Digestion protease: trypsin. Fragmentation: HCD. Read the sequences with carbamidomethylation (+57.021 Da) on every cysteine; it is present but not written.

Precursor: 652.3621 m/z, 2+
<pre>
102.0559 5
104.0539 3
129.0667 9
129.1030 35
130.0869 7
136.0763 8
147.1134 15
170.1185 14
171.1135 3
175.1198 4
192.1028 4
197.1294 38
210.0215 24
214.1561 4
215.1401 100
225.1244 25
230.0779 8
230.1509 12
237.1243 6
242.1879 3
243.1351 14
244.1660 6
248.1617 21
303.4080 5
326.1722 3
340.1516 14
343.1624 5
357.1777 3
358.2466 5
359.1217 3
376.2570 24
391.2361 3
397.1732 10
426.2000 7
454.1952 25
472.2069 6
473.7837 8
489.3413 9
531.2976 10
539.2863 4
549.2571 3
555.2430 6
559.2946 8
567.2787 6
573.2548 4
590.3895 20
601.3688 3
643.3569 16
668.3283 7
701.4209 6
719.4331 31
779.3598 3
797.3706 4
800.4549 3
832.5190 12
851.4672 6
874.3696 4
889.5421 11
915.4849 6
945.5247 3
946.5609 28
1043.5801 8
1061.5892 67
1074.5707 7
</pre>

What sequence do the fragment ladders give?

Taking the precursor at m/z 652.3621 with its charge of 2+, we get a neutral mass of 1302.710 Da.

For the y series, read from the C-terminus and start from water plus a proton (19.018):
y1 147.1134: +128.0956 = K
y2 248.1617: +101.0483 = T
y3 376.2570: +128.0953 = K
y4 489.3413: +113.0843 = L/I
y5 590.3895: +101.0482 = T
y6 719.4331: +129.0436 = E
y7 832.5190: +113.0859 = L/I
y8 889.5421: +57.0231 = G
y9 946.5609: +57.0188 = G
y10 1061.5892: +115.0283 = D
Beyond the last y ion, up to the whole peptide (MH+): 242.13 = possibly E + L/I, or K + N (order not shown)

b series, read from the N-terminus, beginning at a proton (1.007):
b2 243.1351: +242.1278 = possibly E + L/I, or K + N (order not shown)
b ion 472.2069: +229.0718 = possibly D + N (order not shown)

What the steps support is (242.1278 Da)DGGLETLKTK; they leave the rest open. L stands for leucine or isoleucine, which have the same mass.

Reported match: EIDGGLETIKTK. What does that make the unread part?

242.1278 = EI (calculated 242.127)
Peptide mass: 1302.703 Da (calculated).

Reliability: secure, 99%
Fragment ions:
102.0559	a1
129.1030	y1-H2O
130.0869	y1-NH3
147.1134	y1
171.1135	int. GL
215.1401	a2
225.1244	b2-H2O
230.0779	int. DGG
230.1509	y2-H2O
242.1879	int. IK
243.1351	b2
248.1617	y2
340.1516	b3-H2O
343.1624	int. IDGG
357.1777	int. GGLE
358.2466	y3-H2O
376.2570	y3
397.1732	b4-H2O
454.1952	b5-H2O
472.2069	b5
473.7837	y9^2
489.3413	y4
531.2976	y10^2
567.2787	b6-H2O
590.3895	y5
643.3569	prec-H2O^2
701.4209	y6-H2O
719.4331	y6
797.3706	b8-H2O
832.5190	y7
889.5421	y8
946.5609	y9
1043.5801	y10-H2O
1061.5892	y10